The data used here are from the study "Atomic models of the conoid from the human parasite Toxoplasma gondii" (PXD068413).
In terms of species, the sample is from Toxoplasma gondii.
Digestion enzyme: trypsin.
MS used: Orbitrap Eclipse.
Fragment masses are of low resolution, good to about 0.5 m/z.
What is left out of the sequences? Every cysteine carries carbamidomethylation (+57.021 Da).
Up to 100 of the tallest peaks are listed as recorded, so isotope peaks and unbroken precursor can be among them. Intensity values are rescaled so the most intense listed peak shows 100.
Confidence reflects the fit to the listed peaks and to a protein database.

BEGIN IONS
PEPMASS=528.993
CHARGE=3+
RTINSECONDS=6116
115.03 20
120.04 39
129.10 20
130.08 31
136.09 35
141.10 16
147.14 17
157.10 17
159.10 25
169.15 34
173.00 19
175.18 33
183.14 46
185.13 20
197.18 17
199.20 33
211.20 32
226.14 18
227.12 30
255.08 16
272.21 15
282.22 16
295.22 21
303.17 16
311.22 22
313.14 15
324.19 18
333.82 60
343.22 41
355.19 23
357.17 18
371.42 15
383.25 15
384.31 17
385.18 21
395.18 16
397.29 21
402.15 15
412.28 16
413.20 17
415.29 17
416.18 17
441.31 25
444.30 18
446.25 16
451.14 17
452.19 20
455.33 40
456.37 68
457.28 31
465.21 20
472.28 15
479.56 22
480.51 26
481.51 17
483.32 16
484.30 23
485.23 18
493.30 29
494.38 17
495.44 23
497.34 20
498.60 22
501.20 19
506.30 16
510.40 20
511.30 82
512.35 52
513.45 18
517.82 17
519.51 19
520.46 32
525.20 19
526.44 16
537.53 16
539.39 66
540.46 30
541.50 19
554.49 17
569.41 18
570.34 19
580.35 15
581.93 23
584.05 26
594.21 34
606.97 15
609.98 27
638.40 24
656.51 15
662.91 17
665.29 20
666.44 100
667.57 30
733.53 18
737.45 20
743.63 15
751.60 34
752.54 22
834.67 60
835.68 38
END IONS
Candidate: LLWGPALPAPLLAPR
How sure: almost certain, 99%
Mods: none | Elemental formula: C78H125N19O16 | Theoretical neutral mass: 1583.9552 Da | Share of listed intensity explained: 25% | Backbone bonds with an ion: 10 of 14 | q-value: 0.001 | Source protein: Centrin-binding protein SFI1 (SFI1, S8F258) | Protein's organism: Toxoplasma gondii | Precursor neutral mass: 1583.957 Da
Fragment matches: 159.10 is immonium W, 175.18 is y1, 199.20 is a2, 227.12 is b2, 272.21 is y2, 333.82 is y6(2+), 343.22 is y3, 456.37 is y4, 569.41 is y5, 638.40 is b6, 666.44 is y6, 667.57 is y6 13C, 737.45 is y7, 751.60 is b7, 834.67 is y8, 835.68 is y8 13C